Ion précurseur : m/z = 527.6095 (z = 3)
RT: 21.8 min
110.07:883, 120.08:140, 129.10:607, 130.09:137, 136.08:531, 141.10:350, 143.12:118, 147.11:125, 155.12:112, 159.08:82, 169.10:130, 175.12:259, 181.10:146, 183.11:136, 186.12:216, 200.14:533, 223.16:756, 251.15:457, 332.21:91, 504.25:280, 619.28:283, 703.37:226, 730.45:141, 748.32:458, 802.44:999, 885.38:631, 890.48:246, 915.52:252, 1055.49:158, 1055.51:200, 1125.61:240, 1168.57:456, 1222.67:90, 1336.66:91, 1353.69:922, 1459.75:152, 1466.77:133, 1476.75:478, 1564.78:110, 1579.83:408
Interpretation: (cam)-NIKLGIHEDSQNR
Match confidence: leaning, 65%
Other candidates: NIK(cam)LGIHEDSQNR, doubtful, 25%
Measured neutral mass: 1579.807 Da
Assignments, taking the likeliest candidate:
110.07	imm(H)
175.12	y1
504.25	y4
619.28	y5
748.32	y6
885.38	y7
1055.49	y9
1168.57	y10

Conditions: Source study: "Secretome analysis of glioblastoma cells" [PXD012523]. Organism(s): Homo sapiens. The sample: strain: LN308 glioblastoma cell line; material: conditioned medium (secretome); medium: serum-free DMEM; extract: ethanol-precipitated proteins, tryptic digest. Digestion was done with trypsin. Acquisition instrument: Q Exactive.